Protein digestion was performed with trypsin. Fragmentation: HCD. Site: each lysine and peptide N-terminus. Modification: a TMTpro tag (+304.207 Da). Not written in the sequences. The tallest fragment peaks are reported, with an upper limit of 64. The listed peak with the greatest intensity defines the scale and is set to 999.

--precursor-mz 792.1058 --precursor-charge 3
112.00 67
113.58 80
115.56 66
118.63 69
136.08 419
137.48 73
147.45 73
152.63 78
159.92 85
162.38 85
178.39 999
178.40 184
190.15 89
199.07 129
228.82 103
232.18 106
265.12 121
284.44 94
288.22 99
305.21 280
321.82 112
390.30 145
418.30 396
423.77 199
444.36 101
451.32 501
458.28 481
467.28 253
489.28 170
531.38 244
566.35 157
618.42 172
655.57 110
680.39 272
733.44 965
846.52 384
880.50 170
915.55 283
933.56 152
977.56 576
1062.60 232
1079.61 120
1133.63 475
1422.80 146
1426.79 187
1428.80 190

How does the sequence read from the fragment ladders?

The precursor ion at m/z 792.1058 carries charge 3+, so its neutral mass is 2373.296 Da.

Series: y; read from: C-terminus; start: water plus a proton (19.018):
y1 451.32: +432.30 = K(+304.21)
y2 566.35: +115.03 = D
y3 680.39: +114.04 = N
y5 880.50: +200.11 = a gap that may be L/I + S, or T + V (this step gives no order)
y6 977.56: +97.06 = P
The whole peptide (MH+) lies 1396.74 above the last y ion, matching a gap, not read here

b ladder from the N-terminus, baseline proton = 1.007:
b1 418.30: +417.29 = L/I with the terminal +304.21
b2 531.38: +113.08 = L/I
b3 618.42: +87.04 = S
b4 733.44: +115.02 = D
b5 846.52: +113.08 = L/I
b6 933.56: +87.04 = S
b7 1062.60: +129.04 = E
b8 1133.63: +71.03 = A

b 1133.63 plus y 977.56 differs from the neutral mass plus two protons by 264.12 = a gap that may be T + Y (this step gives no order)

Sequence with mass gaps: LLSDLSEA(264.12 Da)P(200.11 Da)NDK. L is written for L/I.

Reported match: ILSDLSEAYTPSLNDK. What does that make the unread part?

- YT: calculated 264.111, observed 264.12
- SL: calculated 200.116, observed 200.11
Its calculated mass is 2373.292 Da, and the precursor gives 2373.296.

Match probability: 99%
Ion assignments: 136.08: imm(Y) | 265.12: int. YT | 305.21: intact tag | 390.30: a(1) | 418.30: b(1) | 451.32: y(1) | 489.28: y(6)++ | 531.38: b(2) | 566.35: y(2) | 618.42: b(3) | 680.39: y(3) | 733.44: b(4) | 846.52: b(5) | 880.50: y(5) | 915.55: b(6)-H2O | 933.56: b(6) | 977.56: y(6) | 1062.60: b(7) | 1133.63: b(8)